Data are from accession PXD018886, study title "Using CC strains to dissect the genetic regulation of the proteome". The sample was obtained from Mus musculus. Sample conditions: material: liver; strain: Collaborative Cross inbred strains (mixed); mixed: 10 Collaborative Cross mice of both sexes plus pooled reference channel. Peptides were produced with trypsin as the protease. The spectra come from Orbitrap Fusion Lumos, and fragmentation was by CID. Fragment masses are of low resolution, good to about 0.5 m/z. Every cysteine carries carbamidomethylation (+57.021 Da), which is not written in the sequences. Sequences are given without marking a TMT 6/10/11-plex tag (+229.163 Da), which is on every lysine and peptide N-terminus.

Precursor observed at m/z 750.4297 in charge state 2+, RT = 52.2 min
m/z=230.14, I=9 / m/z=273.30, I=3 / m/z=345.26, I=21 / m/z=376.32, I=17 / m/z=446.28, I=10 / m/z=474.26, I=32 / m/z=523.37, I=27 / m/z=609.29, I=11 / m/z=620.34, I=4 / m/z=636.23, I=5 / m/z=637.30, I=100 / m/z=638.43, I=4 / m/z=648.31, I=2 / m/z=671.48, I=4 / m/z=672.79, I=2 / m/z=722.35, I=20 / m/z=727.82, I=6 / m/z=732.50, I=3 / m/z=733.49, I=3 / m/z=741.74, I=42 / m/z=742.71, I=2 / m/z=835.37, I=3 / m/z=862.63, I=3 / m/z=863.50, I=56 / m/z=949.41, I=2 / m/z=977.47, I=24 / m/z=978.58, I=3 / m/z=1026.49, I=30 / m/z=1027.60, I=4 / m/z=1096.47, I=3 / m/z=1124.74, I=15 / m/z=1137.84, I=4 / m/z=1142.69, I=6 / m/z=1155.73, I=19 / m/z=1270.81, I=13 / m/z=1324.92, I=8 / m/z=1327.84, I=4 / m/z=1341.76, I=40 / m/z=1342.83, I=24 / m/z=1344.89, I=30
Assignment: DEYLLNFK - 0.99
Monoisotopic mass: 1498.8437 Da
Mass error: +0.7 ppm
Share of listed intensity explained: 70%
Bond coverage: 5 of 7
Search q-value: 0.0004
Source protein: Amine sulfotransferase (Sult3a1, O35403)
Species: Mus musculus
Measured neutral mass: 1498.845 Da
Order not fixed by the main ion series: L4-N6
Fragment annotation: 345.26: b(1)+, 376.32: y(1)+, 446.28: a(2)+, 474.26: b(2)+, 523.37: y(2)+, 609.29: a(3)+, 637.30: b(3)+, 638.43: b(3)+ isotope, 722.35: a(4)+, 741.74: p-H2O++, 863.50: y(5)+ or b(5)+, 977.47: b(6)+, 978.58: b(6)+ isotope, 1026.49: y(6)+, 1027.60: y(6)+ isotope, 1124.74: b(7)+, 1155.73: y(7)+